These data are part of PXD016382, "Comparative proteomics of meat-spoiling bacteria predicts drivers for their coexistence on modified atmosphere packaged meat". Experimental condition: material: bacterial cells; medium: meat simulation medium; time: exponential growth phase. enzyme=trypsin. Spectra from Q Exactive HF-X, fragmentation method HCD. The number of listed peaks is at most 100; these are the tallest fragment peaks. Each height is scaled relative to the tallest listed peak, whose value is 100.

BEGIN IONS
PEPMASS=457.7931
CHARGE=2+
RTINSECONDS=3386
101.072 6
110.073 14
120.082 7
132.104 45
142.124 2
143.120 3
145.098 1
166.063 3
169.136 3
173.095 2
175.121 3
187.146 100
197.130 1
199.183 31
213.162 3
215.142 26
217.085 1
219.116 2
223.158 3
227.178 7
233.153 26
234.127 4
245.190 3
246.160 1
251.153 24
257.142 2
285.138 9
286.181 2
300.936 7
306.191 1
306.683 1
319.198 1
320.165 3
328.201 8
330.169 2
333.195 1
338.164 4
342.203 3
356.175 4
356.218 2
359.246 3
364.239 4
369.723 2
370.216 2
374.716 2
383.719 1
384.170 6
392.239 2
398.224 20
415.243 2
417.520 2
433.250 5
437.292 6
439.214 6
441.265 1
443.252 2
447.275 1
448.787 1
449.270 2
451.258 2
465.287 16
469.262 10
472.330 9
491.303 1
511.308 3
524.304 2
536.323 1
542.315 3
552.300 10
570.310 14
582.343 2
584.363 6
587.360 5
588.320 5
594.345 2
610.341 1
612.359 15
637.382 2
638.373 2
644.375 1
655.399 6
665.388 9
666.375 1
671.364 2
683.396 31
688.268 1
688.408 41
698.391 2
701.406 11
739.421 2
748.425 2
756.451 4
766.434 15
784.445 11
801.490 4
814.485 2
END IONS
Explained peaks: y1 at 175.121; y2 at 246.160; y3 at 359.246; y4 at 472.330; y5 at 587.360; y6 at 688.408; y7 at 801.490; b2 at 227.178; b4 at 443.252; y7-H2O^2 at 392.239; a2 at 199.183; p-H2O^2 at 448.787
Proposed peptide: LITDIIAR
Confidence: strong
PTMs: none
Formula: C41H75N11O12
Calculated mass: 913.5597 Da
Explained intensity: 16%
Termini: one end was not made by the enzyme
Order not fixed by the main ion series: none